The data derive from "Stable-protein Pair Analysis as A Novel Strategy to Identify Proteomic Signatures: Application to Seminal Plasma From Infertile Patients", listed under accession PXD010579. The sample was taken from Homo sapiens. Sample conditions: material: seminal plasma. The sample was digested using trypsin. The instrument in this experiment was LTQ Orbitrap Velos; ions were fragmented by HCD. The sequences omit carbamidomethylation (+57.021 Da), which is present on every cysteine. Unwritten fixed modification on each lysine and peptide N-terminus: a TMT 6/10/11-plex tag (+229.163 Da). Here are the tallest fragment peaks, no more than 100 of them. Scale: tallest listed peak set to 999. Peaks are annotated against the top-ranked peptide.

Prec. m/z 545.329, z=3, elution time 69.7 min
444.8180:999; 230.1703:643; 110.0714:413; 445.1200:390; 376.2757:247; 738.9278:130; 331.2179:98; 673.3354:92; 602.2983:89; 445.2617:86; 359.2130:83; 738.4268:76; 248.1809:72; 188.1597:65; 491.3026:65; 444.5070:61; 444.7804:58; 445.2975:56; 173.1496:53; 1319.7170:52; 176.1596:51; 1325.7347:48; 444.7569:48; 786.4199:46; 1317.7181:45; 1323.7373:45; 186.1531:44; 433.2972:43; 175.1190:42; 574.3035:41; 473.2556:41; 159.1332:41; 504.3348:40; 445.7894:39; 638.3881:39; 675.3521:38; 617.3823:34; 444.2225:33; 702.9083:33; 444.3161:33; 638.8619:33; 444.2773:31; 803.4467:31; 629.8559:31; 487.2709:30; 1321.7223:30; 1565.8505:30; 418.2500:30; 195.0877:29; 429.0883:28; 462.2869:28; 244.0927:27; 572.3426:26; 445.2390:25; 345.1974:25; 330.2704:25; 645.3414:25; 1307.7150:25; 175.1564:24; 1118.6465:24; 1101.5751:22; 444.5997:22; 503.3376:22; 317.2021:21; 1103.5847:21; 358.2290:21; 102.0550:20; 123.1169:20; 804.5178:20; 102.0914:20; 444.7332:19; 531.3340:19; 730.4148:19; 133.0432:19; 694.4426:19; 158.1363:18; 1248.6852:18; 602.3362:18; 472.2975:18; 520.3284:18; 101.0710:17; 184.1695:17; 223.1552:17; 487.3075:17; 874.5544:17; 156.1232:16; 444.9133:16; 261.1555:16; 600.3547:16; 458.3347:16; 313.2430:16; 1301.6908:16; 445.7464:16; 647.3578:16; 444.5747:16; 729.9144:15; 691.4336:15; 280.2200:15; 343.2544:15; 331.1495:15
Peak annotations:
y1	376.28
y2	491.30
y7^2+	638.39
b1	359.21
b2	473.26
b3	602.30
b4	673.34
b5	786.42
b6^2+	572.34
b7^2+	629.86
a1	331.22
a2	445.26
a3	574.30
a4	645.34
immonium E	102.06
cleaved tag	230.17
Peptide: ENEALKDK, very strong
Cleavages seen: 7 of 7; Species: Homo sapiens; Neutral mass: 1632.965 Da; Stretches of unproven order: none